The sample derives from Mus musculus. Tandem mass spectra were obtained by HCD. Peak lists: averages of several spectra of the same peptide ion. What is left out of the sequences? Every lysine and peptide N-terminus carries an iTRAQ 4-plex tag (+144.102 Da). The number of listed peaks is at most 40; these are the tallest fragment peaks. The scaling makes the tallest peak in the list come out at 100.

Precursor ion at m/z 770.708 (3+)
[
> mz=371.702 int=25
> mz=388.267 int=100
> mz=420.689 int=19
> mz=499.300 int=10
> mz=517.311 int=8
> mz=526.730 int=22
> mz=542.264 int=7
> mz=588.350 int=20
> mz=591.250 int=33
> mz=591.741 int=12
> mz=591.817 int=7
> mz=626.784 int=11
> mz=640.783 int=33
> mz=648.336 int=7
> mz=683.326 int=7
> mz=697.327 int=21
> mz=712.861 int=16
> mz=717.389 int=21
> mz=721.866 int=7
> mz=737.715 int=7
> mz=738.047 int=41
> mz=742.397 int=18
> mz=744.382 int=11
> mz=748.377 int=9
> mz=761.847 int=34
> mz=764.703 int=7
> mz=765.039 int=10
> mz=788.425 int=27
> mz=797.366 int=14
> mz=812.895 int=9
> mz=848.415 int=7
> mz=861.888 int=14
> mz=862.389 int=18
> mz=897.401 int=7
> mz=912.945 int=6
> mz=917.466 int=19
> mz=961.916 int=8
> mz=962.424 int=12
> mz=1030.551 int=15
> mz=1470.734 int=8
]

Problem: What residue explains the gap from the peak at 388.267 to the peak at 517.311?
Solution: They sit 129.044 apart, and that matches glutamate (E) (residue mass 129.043).

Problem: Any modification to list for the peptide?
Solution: Yes. To report: phosphorylation on T5.

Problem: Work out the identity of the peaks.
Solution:
* 388.267 = y2
* 517.311 = y3
* 588.350 = y4
* 717.389 = y5
* 788.425 = y6
* 917.466 = y7
* 1030.551 = y8
* 1470.734 = y12
* 420.689 = b5²⁺
* 526.730 = b7²⁺
* 591.250 = b8²⁺
* 640.783 = b9²⁺
* 697.327 = b10²⁺
* 761.847 = b11²⁺
* 797.366 = b12²⁺
* 861.888 = b13²⁺
* 897.401 = b14²⁺
* 961.916 = b15²⁺
* 499.300 = y3-H2O
* 742.397 = b5-H3PO4
* 371.702 = b5-H3PO4²⁺
* 542.264 = b8-H3PO4²⁺
* 648.336 = b10-H3PO4²⁺
* 712.861 = b11-H3PO4²⁺
* 748.377 = b12-H3PO4²⁺
* 812.895 = b13-H3PO4²⁺
* 848.415 = b14-H3PO4²⁺
* 912.945 = b15-H3PO4²⁺
* 738.047 = precursor-H3PO4³⁺
* 764.703 = precursor-H2O³⁺
* 765.039 = precursor-NH3³⁺
* 683.326 = internal PDEVLE
* 862.389 = b13²⁺ 13C
* 962.424 = b15²⁺ 13C

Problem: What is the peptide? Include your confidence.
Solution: EQTRT[+79.9663]PDEVLEAEAEPK (highly likely) or EQT[+79.9663]RTPDEVLEAEAEPK (less likely)

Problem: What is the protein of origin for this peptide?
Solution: Eukaryotic translation initiation factor 4 gamma 3 (Eif4g3, Q80XI3), residues 509 to 525.